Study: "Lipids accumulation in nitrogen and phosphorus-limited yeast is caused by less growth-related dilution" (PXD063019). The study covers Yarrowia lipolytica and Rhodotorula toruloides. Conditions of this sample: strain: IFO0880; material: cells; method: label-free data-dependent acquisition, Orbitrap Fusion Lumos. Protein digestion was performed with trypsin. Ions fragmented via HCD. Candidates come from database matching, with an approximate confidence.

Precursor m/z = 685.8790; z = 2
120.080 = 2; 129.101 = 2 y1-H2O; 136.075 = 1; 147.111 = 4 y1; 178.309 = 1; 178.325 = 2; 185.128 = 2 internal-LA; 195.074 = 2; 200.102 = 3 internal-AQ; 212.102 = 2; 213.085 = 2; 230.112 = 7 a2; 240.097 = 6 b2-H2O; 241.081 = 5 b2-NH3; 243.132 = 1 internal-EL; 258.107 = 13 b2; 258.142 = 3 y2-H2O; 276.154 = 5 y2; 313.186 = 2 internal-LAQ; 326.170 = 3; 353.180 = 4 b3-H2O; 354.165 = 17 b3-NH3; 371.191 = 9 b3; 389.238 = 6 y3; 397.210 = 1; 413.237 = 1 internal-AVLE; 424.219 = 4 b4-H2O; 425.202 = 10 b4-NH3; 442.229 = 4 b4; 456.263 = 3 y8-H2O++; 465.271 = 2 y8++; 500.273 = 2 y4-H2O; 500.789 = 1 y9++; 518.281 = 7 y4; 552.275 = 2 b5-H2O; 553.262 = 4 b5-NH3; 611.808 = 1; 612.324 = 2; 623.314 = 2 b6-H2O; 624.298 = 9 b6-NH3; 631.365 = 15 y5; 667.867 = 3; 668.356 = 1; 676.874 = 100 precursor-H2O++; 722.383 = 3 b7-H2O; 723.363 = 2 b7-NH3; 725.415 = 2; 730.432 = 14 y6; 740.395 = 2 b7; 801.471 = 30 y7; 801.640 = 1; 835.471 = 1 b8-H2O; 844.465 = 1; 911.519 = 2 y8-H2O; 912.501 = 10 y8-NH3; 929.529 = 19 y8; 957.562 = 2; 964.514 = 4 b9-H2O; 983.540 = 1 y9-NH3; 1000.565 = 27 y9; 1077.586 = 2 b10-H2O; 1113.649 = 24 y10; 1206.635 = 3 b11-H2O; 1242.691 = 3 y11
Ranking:
#1 QELAQAVLELEK - confident
Modified residues: none; Elemental formula: C60H103N15O21; Calculated monoisotopic mass: 1369.7453 Da; Mass error: -1.3 ppm; Share of listed intensity explained: 93%; Bond coverage: 11 of 11